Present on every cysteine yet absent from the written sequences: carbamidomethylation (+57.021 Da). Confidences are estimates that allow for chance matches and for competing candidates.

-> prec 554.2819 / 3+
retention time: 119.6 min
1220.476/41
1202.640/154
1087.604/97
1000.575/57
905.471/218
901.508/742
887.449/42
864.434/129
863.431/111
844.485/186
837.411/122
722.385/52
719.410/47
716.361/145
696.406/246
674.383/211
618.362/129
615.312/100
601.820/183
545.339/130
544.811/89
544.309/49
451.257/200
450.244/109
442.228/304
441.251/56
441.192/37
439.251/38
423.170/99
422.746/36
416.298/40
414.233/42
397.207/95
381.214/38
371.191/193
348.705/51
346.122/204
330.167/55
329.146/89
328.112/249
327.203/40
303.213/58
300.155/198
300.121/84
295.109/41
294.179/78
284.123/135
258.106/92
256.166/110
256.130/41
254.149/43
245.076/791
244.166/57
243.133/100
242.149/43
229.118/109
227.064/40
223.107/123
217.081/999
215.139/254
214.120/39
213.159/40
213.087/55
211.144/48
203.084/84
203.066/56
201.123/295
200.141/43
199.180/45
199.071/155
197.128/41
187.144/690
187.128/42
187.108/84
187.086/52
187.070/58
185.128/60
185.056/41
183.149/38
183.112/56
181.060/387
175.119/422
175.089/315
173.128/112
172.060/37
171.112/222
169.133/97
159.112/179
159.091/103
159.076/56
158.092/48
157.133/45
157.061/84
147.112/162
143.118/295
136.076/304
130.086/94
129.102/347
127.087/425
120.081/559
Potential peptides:
- DETIDSVGGLEELKR	99%
Molecular formula: C69H117N19O28
Intensity explained: 36%
Bonds covered: 12 of 14
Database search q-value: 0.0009
Observed mass: 1659.824 Da
Termini: one end was not made by the enzyme
Order not shown by the fragments: D1-E2, G9-L10
Fragment matches:
mz,ion
175.119,y1
303.213,y2
416.298,y3
545.339,y4
674.383,y5
844.485,y7
422.746,y7++
901.508,y8
451.257,y8++
1000.575,y9
1087.604,y10
544.309,y10++
1202.640,y11
601.820,y11++
245.076,b2
346.122,b3
158.092,y1-NH3
200.141,y3-NH3++
414.233,y7-NH3++
227.064,b2-H2O
328.112,b3-H2O
441.192,b4-H2O
217.081,a2
214.120,int. VGG
300.155,int. GLE
327.203,int. VGGL
330.167,int. TID

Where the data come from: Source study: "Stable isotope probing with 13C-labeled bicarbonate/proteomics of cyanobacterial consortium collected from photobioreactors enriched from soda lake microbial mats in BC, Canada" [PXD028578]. Stable isotope probing with 13C-bicarbonate combined with metaproteomics was used to follow carbon transfer from the cyanobacterium Candidatus Phormidium alkaliphilum to heterotrophic members of an alkaliphilic soda-lake consortium. Cultures from a stirred photobioreactor received 2% 13C bicarbonate under a 16:8 h light:dark cycle. Samples were taken initially and at the end of each day and night over two days. Sample conditions: organism: cyanobacterial consortium (Candidatus Phormidium alkaliphilum with heterotrophic bacteria); material: cell pellet; treatment: 13C-bicarbonate (2% 13C); setting: stirred photobioreactor, 16:8 h light:dark. Proteolysis: trypsin. Acquisition: HCD on Q Exactive.